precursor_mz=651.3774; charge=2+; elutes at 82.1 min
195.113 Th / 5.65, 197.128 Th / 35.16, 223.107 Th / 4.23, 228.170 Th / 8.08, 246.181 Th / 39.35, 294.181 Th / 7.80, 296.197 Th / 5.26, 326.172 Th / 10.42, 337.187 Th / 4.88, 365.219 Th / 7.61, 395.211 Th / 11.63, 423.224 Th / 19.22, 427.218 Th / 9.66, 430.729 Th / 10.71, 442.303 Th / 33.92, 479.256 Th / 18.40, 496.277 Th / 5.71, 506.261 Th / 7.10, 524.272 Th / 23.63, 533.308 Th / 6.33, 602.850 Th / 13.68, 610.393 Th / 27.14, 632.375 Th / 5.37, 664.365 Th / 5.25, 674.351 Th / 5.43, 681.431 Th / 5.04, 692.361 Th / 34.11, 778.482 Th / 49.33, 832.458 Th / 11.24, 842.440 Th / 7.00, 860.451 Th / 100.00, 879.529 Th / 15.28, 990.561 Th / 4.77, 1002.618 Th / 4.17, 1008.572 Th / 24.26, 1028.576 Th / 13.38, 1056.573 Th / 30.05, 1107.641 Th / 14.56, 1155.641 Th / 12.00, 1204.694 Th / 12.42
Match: PPVETPAPAPVVK
How sure: 0.99
Mods: none
Molecular formula: C61H100N14O17
Calculated monoisotopic mass: 1300.7391 Da
Explained intensity: 92%
From protein: Hemagglutinin-related protein (CT0068, Q8KGA0)
Organism: Chlorobaculum tepidum
Termini: one end was not made by the enzyme
Residues whose order the peaks leave open: P8-A9, P10-V11
Labelled peaks:
m/z 195.11: b2
m/z 197.13: internal-PV
m/z 228.17: y2-18
m/z 246.18: y2
m/z 294.18: b3
m/z 296.20: internal-PVV
m/z 326.17: internal-PVE
m/z 337.19: internal-PAPA
m/z 365.22: internal-PAPV
m/z 423.22: b4
m/z 427.22: internal-PVET
m/z 442.30: y4
m/z 496.28: y10-17^2
m/z 506.26: b5-18
m/z 524.27: b5
m/z 533.31: internal-PAPAPV
m/z 602.85: y12^2
m/z 610.39: y6
m/z 664.37: a7
m/z 674.35: b7-18
m/z 681.43: y7
m/z 692.36: b7
m/z 778.48: y8
m/z 832.46: a9
m/z 842.44: b9-18
m/z 860.45: b9
m/z 879.53: y9
m/z 990.56: y10-18
m/z 1008.57: y10
m/z 1028.58: a11
m/z 1056.57: b11
m/z 1107.64: y11
m/z 1155.64: b12
m/z 1204.69: y12

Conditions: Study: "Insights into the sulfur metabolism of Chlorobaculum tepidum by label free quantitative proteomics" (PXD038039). Species sampled: Chlorobaculum tepidum TLS. Experimental condition: material: whole cell lysate; time: 40 hours post incubation. Protease used: trypsin. Fragmentation method: HCD.